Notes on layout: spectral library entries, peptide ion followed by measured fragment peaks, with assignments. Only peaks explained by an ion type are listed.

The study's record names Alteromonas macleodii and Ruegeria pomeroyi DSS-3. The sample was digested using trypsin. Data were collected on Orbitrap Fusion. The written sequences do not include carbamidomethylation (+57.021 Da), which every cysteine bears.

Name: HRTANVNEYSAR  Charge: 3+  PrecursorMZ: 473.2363
158.093 9 y1-NH3+
175.119 28 y1+
198.112 4 b3++
216.098 4 internal NE-CO
226.082 4 internal NE-H2O
229.130 7 y2-NH3+
233.630 8 b4++
244.094 8 internal NE
246.157 12 y2+
277.143 8 b2-NH3+
282.139 6 b5-NH3++
290.652 78 b5++
294.169 11 b2+
316.162 7 y3-NH3+
333.189 64 y3+
340.187 28 b6++
388.696 7 b7-NH3++
397.208 20 b7++
438.258 6 a4+
453.218 8 b8-NH3++
461.729 7 b8++
466.254 14 b4+
467.561 16 prec-NH3+++
479.228 4 y4-NH3+
496.253 74 y4+
552.298 6 a5+
563.271 9 b5-NH3+
580.296 100 b5+
607.284 14 y5-H2O+
625.295 46 y5+
651.369 22 a6+
679.365 18 b6+
722.312 20 y6-NH3+
739.338 52 y6+
793.408 9 b7+
821.382 3 y7-NH3+
838.410 4 y7+
894.455 3 a8+
922.455 6 b8+
P(correct): 99%

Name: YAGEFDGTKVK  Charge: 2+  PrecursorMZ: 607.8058
159.076 7 internal GT
169.061 16 internal GE-H2O
187.071 12 internal GE
207.113 100 a2+
230.150 4 internal TK
235.107 51 b2+
246.181 8 y2+
258.109 8 internal AGE
263.102 4 internal FD
269.161 3 internal GTK-H2O
287.172 3 internal GTK
292.129 19 b3+
374.275 9 y3+
386.239 7 internal GTKV
393.176 7 a4+
397.724 6 y7++
403.159 4 b4-H2O+
421.171 9 b4+
475.321 4 y4+
490.755 11 y9++
526.273 12 y10++
532.345 31 y5+
647.371 22 y6+
794.439 33 y7+
923.480 9 y8+
962.495 5 y9-H2O+
980.503 59 y9+
1033.531 3 y10-H2O+
1051.539 25 y10+
P(correct): 99%

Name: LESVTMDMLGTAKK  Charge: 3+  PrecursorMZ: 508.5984
159.113 79 internal SV-CO
173.128 7 internal VT-CO
183.113 7 internal VT-H2O
187.107 35 internal SV
199.071 11 internal ES-H2O
200.139 18 internal AK
201.123 14 internal VT
205.100 24 internal TM-CO
215.139 100 a2+
217.082 9 internal ES
233.095 10 internal TM
243.133 49 b2+
247.074 12 internal MD
270.145 14 internal SVT-H2O
275.207 18 y2+
288.155 20 internal SVT
312.155 18 b3-H2O+
330.165 11 b3+
343.196 6 internal LGTA
346.244 13 y3+
348.122 29 internal TMD
411.222 7 b4-H2O+
447.292 10 y4+
486.303 10 y5-H2O+
504.313 70 y5+
548.281 20 y10++
617.398 33 y6+
748.438 27 y7+
845.455 7 y8-H2O+
863.464 55 y8+
994.505 30 y9+
1095.552 49 y10+
P(correct): 99%

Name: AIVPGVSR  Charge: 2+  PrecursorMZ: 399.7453
155.081 8 internal PG
157.097 3 internal GV
157.109 1 y1-H2O+
157.133 55 a2+
158.092 5 y1-NH3+
169.133 3 internal VP-CO
175.119 19 y1+
185.128 58 b2+
197.128 3 internal VP
245.124 4 y2-NH3+
254.149 5 internal VPG
258.150 40 y5++
262.151 3 y2+
284.195 3 b3+
307.684 1 y6++
341.182 2 internal PGVS
361.219 5 y3+
418.241 23 y4+
497.283 5 y5-H2O+
498.266 6 y5-NH3+
515.293 100 y5+
596.350 2 y6-H2O+
597.340 1 y6-NH3+
614.362 20 y6+
P(correct): 99%

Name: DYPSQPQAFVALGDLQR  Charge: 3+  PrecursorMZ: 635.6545
157.133 10 internal AL-CO
171.113 8 internal VA
175.119 22 y1+
185.128 8 internal AL
198.123 5 internal QP-CO
226.118 28 internal QP
251.102 82 a2+
279.097 15 b2+
286.140 11 internal LGD
295.140 21 internal PSQ-H2O
297.155 20 internal PQA
303.177 6 y2+
313.150 21 internal PSQ
416.263 40 y3+
531.289 14 y4+
538.263 7 internal PSQPQ
543.293 8 internal PQAFV
588.309 100 y5+
609.298 24 internal PSQPQA
614.330 6 internal PQAFVA
701.393 42 y6+
772.431 73 y7+
871.501 23 y8+
887.385 8 b8+
1018.571 13 y9+
1034.457 8 b9+
1089.603 11 y10+
1314.712 15 y12+
P(correct): 99%